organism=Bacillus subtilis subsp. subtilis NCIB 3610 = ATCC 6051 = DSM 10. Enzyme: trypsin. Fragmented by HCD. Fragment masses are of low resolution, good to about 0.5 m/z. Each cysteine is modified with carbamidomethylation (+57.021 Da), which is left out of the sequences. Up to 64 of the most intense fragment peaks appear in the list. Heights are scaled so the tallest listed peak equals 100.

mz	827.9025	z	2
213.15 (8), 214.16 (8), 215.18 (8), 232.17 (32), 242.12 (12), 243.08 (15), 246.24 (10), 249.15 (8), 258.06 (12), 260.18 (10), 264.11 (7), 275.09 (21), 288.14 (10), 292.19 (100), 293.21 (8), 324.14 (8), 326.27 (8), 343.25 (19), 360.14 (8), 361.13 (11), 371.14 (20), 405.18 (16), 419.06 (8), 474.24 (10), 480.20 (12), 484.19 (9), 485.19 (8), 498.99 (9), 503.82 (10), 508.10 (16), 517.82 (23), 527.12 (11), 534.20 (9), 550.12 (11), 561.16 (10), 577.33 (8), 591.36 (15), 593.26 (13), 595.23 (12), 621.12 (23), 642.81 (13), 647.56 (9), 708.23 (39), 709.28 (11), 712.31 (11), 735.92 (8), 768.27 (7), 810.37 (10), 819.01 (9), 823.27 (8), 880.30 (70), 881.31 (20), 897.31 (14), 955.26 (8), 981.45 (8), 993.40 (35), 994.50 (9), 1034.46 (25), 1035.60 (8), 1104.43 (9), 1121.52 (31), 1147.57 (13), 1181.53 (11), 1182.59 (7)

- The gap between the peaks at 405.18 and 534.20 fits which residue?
  Spacing 129.02 -> glutamate (E), residue mass 129.04.

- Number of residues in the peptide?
  Residues: 14.

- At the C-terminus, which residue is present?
  The residue is arginine (R).

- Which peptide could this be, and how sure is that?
  1. YQIEQLGDSAMMIR (secure, 99%)

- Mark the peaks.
  292.19 (b2), 880.30 (y8), 708.23 (y6), 993.40 (y9), 1121.52 (y10), 1034.46 (b9), 275.09 (b2-NH3), 881.31 (y8 13C), 405.18 (b3), 709.28 (y6 13C), 550.12 (y4), 288.14 (y2), 1104.43 (y10-NH3), 534.20 (b4), 819.01 (precursor-H2O++), 994.50 (y9 13C), 823.27 (y7), 419.06 (y3), 1035.60 (b9 13C), 264.11 (a2)

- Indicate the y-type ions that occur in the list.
  y2, y3, y4, y6, y7, y8, y9 and y10.

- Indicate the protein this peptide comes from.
  5-oxoprolinase subunit B (pxpB, P60495), residues 5 to 18.